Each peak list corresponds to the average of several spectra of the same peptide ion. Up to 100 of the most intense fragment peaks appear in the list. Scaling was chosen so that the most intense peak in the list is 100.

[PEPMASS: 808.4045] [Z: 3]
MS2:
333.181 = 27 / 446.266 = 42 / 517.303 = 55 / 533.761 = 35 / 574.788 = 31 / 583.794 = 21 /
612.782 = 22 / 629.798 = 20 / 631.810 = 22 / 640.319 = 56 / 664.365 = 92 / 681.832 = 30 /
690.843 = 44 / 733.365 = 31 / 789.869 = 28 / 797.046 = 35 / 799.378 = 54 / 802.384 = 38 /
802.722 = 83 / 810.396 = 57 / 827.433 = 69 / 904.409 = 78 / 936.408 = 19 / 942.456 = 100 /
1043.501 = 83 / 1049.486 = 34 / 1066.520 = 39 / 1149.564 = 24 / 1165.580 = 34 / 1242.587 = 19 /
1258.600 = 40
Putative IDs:
1) QGTFPHGIDIVNTTDYFALASR | 90%
Chemical formula: C109H163N29O34
Share of listed intensity explained: 79%
Bond coverage: 10 of 21
Annotated peaks: 333.18 y3 | 446.27 y4 | 517.30 y5 | 533.76 b10++ | 574.79 b11-NH3++ | 629.80 y11++ | 631.81 b12-NH3++ | 640.32 b12++ | 664.37 y6 | 681.83 b13-H2O++ | 690.84 b13++ | 789.87 b15-H2O++ | 802.38 precursor-H2O+++ | 802.72 precursor-NH3+++ | 810.40 y7-NH3 | 827.43 y7 | 936.41 b9-NH3 | 942.46 y8 | 1043.50 y9 | 1049.49 b10-NH3 | 1066.52 b10 | 1165.58 b11 | 1258.60 y11

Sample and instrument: The sample comes from Zea mays. Spectra were acquired by CID fragmentation.